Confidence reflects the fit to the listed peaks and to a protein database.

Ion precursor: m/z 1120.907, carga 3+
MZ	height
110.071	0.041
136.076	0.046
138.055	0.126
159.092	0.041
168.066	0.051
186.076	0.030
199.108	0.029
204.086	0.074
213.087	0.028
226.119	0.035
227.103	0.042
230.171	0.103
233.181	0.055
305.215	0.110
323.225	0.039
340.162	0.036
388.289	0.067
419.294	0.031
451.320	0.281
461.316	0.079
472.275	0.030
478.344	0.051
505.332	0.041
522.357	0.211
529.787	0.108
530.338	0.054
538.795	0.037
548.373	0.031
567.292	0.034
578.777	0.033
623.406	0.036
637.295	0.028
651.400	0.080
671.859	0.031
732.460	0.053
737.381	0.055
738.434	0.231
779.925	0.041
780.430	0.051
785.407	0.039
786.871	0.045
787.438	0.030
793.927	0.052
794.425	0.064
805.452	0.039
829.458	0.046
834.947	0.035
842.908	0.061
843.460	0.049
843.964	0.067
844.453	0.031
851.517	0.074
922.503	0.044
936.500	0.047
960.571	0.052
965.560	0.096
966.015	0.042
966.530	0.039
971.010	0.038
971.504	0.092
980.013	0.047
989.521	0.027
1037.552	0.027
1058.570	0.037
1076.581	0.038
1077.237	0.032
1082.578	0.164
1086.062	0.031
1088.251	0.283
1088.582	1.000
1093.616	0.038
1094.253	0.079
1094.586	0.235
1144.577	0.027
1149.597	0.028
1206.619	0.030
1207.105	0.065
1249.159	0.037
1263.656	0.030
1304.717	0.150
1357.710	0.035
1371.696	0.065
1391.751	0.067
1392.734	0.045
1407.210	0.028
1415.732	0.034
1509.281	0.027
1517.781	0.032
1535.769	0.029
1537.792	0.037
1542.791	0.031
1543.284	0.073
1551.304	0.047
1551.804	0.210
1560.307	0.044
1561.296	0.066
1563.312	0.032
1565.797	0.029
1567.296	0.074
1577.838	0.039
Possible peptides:
1. (tmtpro)-RS(ph)QERDNLGMLVWSPNQNLSEAK(tmtpro) (99%)
Mods: a TMTpro tag on the N-terminus, phosphorylation on S2 and a TMTpro tag on K23
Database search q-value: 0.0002
Protein: REST corepressor 1 (RCOR1, Q9UKL0)
Protein positions: 126-148
Organism: Homo sapiens
Order not shown by the fragments: S2-D6, N7-L8, G9-L11, P15-N16
Ions assigned: 159.092 imm(W); 305.215 tag ion; 340.162 int. PNQ; 451.320 y1; 461.316 b1; 472.275 b5-H3PO4++; 505.332 y2-NH3; 522.357 y2; 529.787 b6-H3PO4++; 530.338 b2-H3PO4; 538.795 y7-NH3++; 567.292 int. PNQNL; 578.777 b6++; 651.400 y3; 671.859 b9-H3PO4++; 737.381 b10-H3PO4++; 738.434 y4; 787.438 b4-H3PO4; 793.927 b11-H3PO4++; 794.425 b11-H3PO4++ isotope; 842.908 b11++; 843.460 b12-H3PO4++; 843.964 b12-H3PO4++ isotope; 851.517 y5; 936.500 b13-H3PO4++; 965.560 y6; 980.013 b14-H3PO4++; 989.521 y15++; 1037.552 y16-NH3++; 1058.570 b6-H3PO4; 1076.581 y7-NH3; 1088.251 precursor-H3PO4+++; 1088.582 precursor-H3PO4+++ isotope; 1093.616 y7; 1094.586 y17-NH3++; 1149.597 b17-H3PO4++; 1206.619 b18-H3PO4++; 1304.717 y9; 1391.751 y10; 1577.838 y11

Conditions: The sample is from Homo sapiens. Sample conditions: strain: HEC-50B; material: cells; time: 12 days culture; extract: phosphopeptides (Fe-NTA enrichment); mixed conditions: wild type and MAPK14 knockout, 2D monolayer and 3D spheroid; fraction: 3. Protein cleavage by trypsin. Fragmentation was carried out by HCD, with Orbitrap Exploris 480 as the instrument.